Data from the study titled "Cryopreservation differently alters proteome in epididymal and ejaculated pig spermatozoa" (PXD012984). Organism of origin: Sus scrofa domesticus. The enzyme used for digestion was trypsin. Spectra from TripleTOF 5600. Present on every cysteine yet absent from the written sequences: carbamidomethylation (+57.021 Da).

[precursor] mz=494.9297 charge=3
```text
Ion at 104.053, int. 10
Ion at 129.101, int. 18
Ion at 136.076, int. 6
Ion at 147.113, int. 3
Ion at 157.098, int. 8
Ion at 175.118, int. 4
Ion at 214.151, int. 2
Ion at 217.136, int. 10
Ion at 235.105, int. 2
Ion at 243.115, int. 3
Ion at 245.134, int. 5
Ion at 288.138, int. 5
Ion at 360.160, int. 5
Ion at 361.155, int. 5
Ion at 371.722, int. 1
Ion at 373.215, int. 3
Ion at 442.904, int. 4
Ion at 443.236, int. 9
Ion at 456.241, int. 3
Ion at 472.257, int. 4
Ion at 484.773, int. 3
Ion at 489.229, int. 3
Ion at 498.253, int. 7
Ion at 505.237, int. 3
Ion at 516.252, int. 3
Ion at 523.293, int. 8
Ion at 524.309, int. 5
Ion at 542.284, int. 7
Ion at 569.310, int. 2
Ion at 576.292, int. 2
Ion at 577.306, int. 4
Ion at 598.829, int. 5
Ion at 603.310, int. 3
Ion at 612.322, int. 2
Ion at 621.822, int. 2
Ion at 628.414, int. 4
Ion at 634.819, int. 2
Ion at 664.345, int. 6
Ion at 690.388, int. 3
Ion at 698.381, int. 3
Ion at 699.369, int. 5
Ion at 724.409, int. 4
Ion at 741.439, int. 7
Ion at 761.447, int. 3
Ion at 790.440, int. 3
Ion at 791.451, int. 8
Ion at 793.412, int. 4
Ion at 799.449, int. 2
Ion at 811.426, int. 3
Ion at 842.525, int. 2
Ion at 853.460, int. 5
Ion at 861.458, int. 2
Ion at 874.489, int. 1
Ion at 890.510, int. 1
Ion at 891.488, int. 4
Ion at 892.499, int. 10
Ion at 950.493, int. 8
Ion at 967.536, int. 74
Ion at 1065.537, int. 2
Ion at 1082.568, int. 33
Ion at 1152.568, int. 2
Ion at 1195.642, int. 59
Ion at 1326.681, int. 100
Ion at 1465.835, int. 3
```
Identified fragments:
175.118 y_1 +R
472.257 y_4 +PAE
741.439 y_6 +LR
967.536 y_8 +PE
1082.568 y_9 +D
1195.642 y_10 +L
1326.681 y_11 +M
442.904 y_11³⁺
157.098 b_2 +GV
288.138 b_3 +M
516.252 b_5 +LD
724.409 y_6-NH3
853.460 y_7-NH3
950.493 y_8-NH3
1065.537 y_9-NH3
129.101 a_2
217.136 ML-CO internal
245.134 ML internal
360.160 MLD internal
104.053 immonium M
Best match: GVMLDPELRPAER
Est. probability: 0.99
Modified residues: none; Precursor error: +0.8 ppm; Explained intensity: 69%; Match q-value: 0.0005; Stretches of unproven order: G1-V2, P6-E7, L8-R9, P10-E12